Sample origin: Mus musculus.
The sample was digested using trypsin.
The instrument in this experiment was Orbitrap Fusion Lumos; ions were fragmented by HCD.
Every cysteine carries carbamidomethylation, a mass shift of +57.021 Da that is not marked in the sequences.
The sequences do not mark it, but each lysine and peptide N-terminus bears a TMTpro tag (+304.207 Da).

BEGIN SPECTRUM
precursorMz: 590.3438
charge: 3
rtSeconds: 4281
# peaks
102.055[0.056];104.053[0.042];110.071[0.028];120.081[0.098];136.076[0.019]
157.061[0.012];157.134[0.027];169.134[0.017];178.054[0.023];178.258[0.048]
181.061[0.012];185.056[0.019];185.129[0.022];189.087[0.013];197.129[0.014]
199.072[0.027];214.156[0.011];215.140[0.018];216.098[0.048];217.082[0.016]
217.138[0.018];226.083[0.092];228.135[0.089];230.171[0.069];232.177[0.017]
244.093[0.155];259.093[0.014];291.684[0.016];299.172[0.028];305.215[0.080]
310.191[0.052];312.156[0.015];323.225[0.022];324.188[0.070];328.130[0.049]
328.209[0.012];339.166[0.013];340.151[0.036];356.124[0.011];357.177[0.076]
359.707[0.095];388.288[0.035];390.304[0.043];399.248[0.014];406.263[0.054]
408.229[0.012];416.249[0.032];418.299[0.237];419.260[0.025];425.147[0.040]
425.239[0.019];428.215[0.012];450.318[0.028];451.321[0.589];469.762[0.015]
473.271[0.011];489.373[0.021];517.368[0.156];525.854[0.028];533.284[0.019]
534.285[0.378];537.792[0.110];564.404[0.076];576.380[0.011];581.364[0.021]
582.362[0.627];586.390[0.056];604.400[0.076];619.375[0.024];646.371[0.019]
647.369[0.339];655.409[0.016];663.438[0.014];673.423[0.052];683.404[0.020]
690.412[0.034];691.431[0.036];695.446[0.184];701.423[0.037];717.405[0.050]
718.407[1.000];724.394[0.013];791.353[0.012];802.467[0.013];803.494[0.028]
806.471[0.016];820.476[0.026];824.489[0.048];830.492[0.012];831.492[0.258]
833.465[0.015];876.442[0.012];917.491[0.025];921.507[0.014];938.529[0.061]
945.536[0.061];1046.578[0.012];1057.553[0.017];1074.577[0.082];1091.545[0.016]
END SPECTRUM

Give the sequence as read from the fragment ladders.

In neutral form, the 3+ precursor at m/z 590.3438 has a mass of 1768.010 Da.

With water plus a proton (19.018) as the starting point, the y ladder from the C-terminus reads:
y1 451.321: +432.303 = K(+304.21)
y2 582.362: +131.041 = M
y3 695.446: +113.084 = L/I
y4 824.489: +129.043 = E
y5 938.529: +114.040 = N
How far from the last y ion to MH+? 830.49 = an open gap

Reading from the N-terminal end, the b series starts at a proton (1.007):
b1 419.260: +418.253 = N with the terminal +304.21
b2 534.285: +115.025 = D
b3 647.369: +113.084 = L/I
b4 718.407: +71.038 = A
b5 831.492: +113.085 = L/I
b6 945.536: +114.044 = N
b7 1074.577: +129.041 = E
From the end of the b ladder to the whole peptide (MH+, less water): 676.43 = an open gap

The matched peptide is NDIAINELMK, calculated mass 1768.005 Da. The ladders do not distinguish L from I.

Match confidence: very high
What each peak is:
y1 +K	451.321
y2 +M	582.362
y2++	291.684
y3 +L	695.446
y4 +E	824.489
y5 +N	938.529
b1 +N	419.260
b2 +D	534.285
b3 +I	647.369
b4 +A	718.407
b5 +I	831.492
b6 +N	945.536
b7 +E	1074.577
y4-H2O	806.471
y5-NH3	921.507
b7-NH3	1057.553
a3	619.375
a4	690.412
a5	803.494
a7	1046.578
internal IA-CO	157.134
internal IA	185.129
internal NE-CO	216.098
internal NE-H2O	226.083
internal IN	228.135
internal NE	244.093
internal AIN	299.172
internal INE-H2O	339.166
internal INE	357.177
internal AINE	428.215
imm E	102.055
imm M	104.053
intact tag	305.215